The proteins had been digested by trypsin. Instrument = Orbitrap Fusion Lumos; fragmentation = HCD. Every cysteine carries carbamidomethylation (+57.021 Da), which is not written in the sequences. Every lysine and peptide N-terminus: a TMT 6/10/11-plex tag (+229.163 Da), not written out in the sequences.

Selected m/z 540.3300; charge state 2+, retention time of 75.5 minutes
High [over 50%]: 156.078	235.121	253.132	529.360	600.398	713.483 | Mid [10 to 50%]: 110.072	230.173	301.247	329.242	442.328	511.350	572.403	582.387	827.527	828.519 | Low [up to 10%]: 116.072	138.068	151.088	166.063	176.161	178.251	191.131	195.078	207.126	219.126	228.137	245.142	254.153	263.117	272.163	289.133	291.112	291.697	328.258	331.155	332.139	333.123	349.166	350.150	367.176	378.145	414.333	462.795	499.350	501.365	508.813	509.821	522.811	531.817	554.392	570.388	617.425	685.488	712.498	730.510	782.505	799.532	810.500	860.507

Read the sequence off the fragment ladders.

The uncharged mass of the precursor at m/z 540.3300 (2+) is 1078.645 Da.

Reading from the C-terminal end, the y series starts at water plus a proton (19.018):
y1 156.078: +137.060 = H
y2 253.132: +97.054 = P
y3 367.176: +114.044 = N
Last y -> MH+ (whole peptide): 712.48 = unidentified residues

b-ion ladder, read starting at the N-terminus, from a single proton (1.007):
b1 329.242: +328.235 = V with the terminal +229.16
b2 442.328: +113.086 = L/I
b3 529.360: +87.032 = S
b4 600.398: +71.038 = A
b5 713.483: +113.085 = L/I
b6 827.527: +114.044 = N
Delta mass, final b ion to full peptide (MH+ minus water): 234.12 = possibly A + Y, or F + S, or H + P

Result: VISAINPH, 1078.634 Da (calculated). The steps do not tell L from I, so the letters chosen there are not shown by the ladders.

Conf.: 99%
Annotated peaks: 110.072 Imm-H | 138.068 y1-H2O | 156.078 y1 | 228.137 internal-IN | 230.173 cleaved tag | 235.121 y2-H2O | 253.132 y2 | 254.153 internal-ISA-H2O | 272.163 internal-ISA | 301.247 a1 | 329.242 b1 | 349.166 y3-H2O | 350.150 y3-NH3 | 367.176 y3 | 414.333 a2 | 442.328 b2 | 501.365 a3 | 511.350 b3-H2O | 529.360 b3 | 531.817 precursor-NH3++ | 572.403 a4 | 582.387 b4-H2O | 600.398 b4 | 685.488 a5 | 713.483 b5 | 799.532 a6 | 810.500 b6-NH3 | 827.527 b6